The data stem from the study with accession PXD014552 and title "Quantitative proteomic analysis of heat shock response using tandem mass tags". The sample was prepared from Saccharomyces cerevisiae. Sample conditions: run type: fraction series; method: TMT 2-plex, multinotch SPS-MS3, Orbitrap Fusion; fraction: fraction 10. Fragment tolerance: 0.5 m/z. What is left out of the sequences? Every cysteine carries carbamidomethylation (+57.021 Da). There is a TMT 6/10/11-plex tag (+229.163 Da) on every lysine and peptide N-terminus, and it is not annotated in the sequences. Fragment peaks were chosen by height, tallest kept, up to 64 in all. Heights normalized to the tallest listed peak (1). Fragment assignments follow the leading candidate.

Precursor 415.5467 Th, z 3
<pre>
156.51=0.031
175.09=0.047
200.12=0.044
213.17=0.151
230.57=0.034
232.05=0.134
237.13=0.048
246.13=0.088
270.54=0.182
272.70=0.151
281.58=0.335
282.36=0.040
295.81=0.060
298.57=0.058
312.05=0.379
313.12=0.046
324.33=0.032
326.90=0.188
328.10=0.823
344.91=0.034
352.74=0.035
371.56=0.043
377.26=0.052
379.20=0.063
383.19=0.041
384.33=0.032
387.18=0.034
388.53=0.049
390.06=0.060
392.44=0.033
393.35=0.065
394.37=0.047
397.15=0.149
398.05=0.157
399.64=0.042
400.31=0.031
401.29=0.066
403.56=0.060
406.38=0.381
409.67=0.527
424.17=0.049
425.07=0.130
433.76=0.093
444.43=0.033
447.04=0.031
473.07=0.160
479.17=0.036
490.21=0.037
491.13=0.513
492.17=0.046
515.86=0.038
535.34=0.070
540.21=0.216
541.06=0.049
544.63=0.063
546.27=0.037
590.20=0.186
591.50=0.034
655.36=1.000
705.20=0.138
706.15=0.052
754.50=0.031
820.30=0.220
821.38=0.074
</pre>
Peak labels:
175.09	y_1 +R
312.05	y_2 +H
425.07	y_3 +I
540.21	y_4 +D
270.54	y_4++
655.36	y_5 +D
328.10	y_5++
390.06	b_1 +C
491.13	b_2 +T
590.20	b_3 +V
705.20	b_4 +D
820.30	b_5 +D
473.07	b_2-H2O
213.17	y_3++ or y_5-H2O+++
246.13	b_2++ or y_6-H2O+++
409.67	p-H2O+++
492.17	b_2 M+1
541.06	y_4 M+1
706.15	b_4 M+1
821.38	b_5 M+1
Sequence: CTVDDIHR - 0.99
Molecular formula: C48[13C]4H86N15[15N]O17S; Calculated mass: 1243.6182 Da; Precursor mass error: +0.0 ppm; Explained intensity: 61%; Bond coverage: 7 of 7; Protein: tRNA 2'-phosphotransferase (TPT1, Q12272); Position in protein: 55-62; Neutral mass: 1243.618 Da